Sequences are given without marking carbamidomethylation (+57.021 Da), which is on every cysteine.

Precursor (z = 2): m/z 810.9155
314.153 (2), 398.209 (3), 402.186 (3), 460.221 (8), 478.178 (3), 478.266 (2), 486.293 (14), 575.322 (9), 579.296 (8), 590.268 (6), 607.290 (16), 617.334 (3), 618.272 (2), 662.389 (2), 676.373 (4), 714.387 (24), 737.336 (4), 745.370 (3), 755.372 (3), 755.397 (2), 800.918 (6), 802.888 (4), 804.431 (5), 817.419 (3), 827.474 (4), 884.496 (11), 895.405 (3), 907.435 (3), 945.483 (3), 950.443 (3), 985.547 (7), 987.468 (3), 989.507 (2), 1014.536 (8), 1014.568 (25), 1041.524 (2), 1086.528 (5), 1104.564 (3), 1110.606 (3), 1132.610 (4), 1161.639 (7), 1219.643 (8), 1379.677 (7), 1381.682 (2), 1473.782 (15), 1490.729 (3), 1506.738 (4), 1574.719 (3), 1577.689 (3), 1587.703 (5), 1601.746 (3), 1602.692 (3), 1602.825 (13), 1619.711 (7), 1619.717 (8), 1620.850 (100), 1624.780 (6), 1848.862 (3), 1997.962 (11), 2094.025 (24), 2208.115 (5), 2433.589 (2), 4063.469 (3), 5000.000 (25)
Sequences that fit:
* LQCSFTGLPMPELK | high, 99%
PTMs: only the fixed ones
Molecular formula: C72H117N17O21S2
Error: +7.0 ppm
Share of listed intensity explained: 20%
Bond coverage: 9 of 13
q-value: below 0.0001
Precursor neutral mass: 1619.816 Da
Order taken from the database: L1-Q2, P11-K14
Peak labels: 402.186 [b3], 486.293 [y4], 617.334 [y5], 618.272 [b5-H2O], 714.387 [y6], 737.336 [b6], 745.370 [y13-H2O(2+)], 827.474 [y7], 884.496 [y8], 907.435 [b8], 985.547 [y9], 987.468 [b9-NH3], 1132.610 [y10], 1219.643 [y11], 1379.677 [y12]

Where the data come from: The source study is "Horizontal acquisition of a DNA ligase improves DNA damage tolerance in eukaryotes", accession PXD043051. Biological source: Adineta vaga. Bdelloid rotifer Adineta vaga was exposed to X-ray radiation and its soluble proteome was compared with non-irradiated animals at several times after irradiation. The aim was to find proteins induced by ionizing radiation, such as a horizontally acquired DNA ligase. Conditions of this sample: material: whole animal soluble protein extract. Digested with trypsin. Instrument: timsTOF Pro.